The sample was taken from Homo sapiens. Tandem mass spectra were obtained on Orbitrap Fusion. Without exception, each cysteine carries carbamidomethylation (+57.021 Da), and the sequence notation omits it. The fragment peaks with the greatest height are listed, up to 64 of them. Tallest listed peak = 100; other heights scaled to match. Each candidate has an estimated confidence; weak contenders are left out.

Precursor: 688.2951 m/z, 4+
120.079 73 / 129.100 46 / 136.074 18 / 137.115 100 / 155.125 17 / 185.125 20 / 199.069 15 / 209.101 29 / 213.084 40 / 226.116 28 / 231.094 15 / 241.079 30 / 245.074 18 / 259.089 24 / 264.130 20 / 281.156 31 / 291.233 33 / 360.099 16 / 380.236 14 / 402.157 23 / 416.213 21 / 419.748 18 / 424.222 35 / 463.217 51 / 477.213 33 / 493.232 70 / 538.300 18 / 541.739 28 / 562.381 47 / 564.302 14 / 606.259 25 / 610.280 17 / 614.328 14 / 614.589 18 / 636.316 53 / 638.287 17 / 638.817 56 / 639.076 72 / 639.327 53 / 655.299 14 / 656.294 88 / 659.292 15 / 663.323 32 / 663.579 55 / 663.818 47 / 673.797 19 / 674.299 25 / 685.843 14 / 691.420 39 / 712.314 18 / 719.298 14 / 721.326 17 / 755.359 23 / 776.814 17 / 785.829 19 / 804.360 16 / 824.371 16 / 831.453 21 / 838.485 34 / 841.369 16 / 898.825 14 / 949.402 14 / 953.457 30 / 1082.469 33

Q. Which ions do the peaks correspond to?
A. 137.115 y1-H2O; 656.294 b5; 120.079 imm(F); 493.232 b4; 562.381 y5; 213.084 internal PD; 691.420 y6; 838.485 y7; 477.213 b8-H3PO4(2+); 1082.469 b9-H3PO4; 291.233 y2; 281.156 b2; 241.079 internal EE-H2O; 541.739 b9-H3PO4(2+); 606.259 b10-H3PO4(2+); 259.089 internal EE; 755.359 b6; 264.130 b2-NH3; 136.074 imm(Y); 712.314 y12-H2O(2+); 245.074 internal ED; 419.748 y7(2+); 155.125 y1; 638.287 b5-H2O; 721.326 y12(2+); 824.371 b7-H3PO4; 841.369 y14-H2O(2+); 360.099 internal EDD; 231.094 internal ET; 949.402 y16-H3PO4(2+)

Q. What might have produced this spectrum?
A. NR(+10)PDYVS(ph)EEEEDDEDFETAVK(+8)K(+8)
Confidence: 99%